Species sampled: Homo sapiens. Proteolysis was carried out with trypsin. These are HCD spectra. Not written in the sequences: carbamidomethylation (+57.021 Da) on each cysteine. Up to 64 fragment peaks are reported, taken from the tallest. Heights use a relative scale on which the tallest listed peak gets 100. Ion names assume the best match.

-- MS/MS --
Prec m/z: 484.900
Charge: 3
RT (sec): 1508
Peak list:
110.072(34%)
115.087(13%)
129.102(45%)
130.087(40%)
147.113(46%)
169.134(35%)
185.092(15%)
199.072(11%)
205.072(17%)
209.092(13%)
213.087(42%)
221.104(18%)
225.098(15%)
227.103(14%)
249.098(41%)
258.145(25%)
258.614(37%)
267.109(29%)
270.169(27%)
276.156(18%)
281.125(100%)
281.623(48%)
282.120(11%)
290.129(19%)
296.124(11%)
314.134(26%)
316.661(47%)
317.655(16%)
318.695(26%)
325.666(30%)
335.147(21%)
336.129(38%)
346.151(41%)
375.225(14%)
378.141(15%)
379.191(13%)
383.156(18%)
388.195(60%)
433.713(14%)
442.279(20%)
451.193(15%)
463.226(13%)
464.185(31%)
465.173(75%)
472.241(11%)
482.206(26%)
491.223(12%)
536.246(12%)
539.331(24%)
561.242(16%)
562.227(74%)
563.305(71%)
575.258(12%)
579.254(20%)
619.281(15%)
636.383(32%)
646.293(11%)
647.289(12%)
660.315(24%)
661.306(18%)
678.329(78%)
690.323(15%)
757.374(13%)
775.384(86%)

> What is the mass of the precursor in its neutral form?
With 1.00728 as the proton mass, (m/z − 1.00728) × 3 = 1451.678 Da.

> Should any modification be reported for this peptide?
No, none.

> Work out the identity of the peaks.
immonium H at 110.072; y1-18 at 129.102; y1-17 at 130.087; y1 at 147.113; internal PD-28 at 185.092; b2-17 at 199.072; internal EP-18 at 209.092; internal PD at 213.087; internal SH at 225.098; internal EP at 227.103; internal HE-18 at 249.098; y2-18 at 258.145; internal HE at 267.109; y2 at 276.156; b5-18^2 at 281.125; b5^2 at 290.129; internal PDT-18 at 296.124; internal PDT at 314.134; b3-18 at 335.147; b3-17 at 336.129; y3 at 375.225; b7-18^2 at 379.191; b7^2 at 388.195; internal SHEP at 451.193; b4-18 at 464.185; b4-17 at 465.173; b4 at 482.206; b5-18 at 561.242; b5-17 at 562.227; y5 at 563.305; b5 at 579.254; b6-18 at 660.315; b6-17 at 661.306; b6 at 678.329; b7-18 at 757.374; b7 at 775.384

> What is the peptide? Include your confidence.
QSHEPVPDTSVEK
Chance of being right: 90%
Alternative assignments: n/a

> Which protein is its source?
YEATS domain-containing protein 2 (YEATS2, Q9ULM3), residues 371 to 383.